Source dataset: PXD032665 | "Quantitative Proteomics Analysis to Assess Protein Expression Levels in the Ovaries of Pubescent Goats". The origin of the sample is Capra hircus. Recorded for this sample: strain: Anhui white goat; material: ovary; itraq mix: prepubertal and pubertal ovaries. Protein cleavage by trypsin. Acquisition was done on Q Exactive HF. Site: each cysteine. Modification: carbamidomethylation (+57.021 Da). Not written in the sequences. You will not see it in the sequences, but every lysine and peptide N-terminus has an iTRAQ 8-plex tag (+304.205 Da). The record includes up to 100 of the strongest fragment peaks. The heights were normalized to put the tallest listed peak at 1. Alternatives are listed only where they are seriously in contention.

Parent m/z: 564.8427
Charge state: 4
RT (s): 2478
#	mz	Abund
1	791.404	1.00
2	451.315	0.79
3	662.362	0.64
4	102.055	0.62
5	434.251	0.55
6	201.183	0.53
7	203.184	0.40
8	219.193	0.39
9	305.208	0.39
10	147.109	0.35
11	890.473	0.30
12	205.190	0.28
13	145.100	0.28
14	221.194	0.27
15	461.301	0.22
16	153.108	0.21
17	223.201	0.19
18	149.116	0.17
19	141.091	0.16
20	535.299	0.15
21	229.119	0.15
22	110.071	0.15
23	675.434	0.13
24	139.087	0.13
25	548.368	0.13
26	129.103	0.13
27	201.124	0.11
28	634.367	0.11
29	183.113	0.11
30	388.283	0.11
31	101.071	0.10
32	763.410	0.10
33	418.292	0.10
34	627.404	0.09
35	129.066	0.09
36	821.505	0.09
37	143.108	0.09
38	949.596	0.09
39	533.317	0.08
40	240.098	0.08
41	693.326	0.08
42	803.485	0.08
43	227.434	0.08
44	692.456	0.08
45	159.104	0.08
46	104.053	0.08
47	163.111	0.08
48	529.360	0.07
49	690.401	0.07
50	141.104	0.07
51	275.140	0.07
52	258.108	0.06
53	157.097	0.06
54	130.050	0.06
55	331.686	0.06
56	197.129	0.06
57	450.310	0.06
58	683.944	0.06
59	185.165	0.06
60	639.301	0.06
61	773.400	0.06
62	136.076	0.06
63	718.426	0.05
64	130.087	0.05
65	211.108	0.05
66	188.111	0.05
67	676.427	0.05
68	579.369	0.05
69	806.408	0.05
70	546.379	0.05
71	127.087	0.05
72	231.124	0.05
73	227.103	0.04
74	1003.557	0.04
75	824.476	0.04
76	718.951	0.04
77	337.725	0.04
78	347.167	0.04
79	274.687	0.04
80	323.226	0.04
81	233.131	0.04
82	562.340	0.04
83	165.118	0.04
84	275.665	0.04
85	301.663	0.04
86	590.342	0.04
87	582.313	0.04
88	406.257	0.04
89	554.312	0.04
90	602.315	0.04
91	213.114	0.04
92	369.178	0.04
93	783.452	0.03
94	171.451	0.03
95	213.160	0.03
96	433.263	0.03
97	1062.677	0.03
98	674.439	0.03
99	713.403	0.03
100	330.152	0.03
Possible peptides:
1) EEVEVLKEQIK [98%]
Modified residues: only the fixed ones; Matched intensity: 42%; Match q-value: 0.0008; Neutral mass: 2255.342 Da; Order not shown by the fragments: E2-V3, Q9-I10
Fragment ions:
* 451.315 = y1 +K
* 692.456 = y3 +QI
* 821.505 = y4 +E
* 627.404 = y5(2+) +K
* 683.944 = y6(2+) +L
* 434.251 = b1 +E
* 662.362 = b3 +EV
* 791.404 = b4 +E
* 890.473 = b5 +V
* 1003.557 = b6 +L
* 718.426 = b7(2+) +K
* 675.434 = y3-17
* 803.485 = y4-18
* 773.400 = b4-18
* 406.257 = a1
* 535.299 = a2
* 634.367 = a3
* 763.410 = a4
* 690.401 = internal-KEQ
* 101.071 = Q immonium
* 102.055 = E immonium
* 305.208 = cleaved tag